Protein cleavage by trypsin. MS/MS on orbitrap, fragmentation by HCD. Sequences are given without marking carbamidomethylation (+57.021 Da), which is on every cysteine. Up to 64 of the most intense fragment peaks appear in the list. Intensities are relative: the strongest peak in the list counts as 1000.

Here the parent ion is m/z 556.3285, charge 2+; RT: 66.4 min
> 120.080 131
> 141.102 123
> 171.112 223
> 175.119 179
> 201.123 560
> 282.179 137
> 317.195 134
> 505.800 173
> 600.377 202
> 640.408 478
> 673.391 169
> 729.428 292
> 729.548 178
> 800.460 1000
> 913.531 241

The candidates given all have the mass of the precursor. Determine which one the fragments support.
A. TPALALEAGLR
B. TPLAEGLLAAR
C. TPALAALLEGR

Candidate B. Totals of matched b and y ions: 4 for A, 7 for B and 4 for C.

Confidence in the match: confident
Labelled peaks:
m/z 171.112: a2
m/z 175.119: y1
m/z 282.179: int. PLA
m/z 317.195: y3
m/z 505.800: y10++
m/z 600.377: y6
m/z 729.428: y7
m/z 800.460: y8
m/z 913.531: y9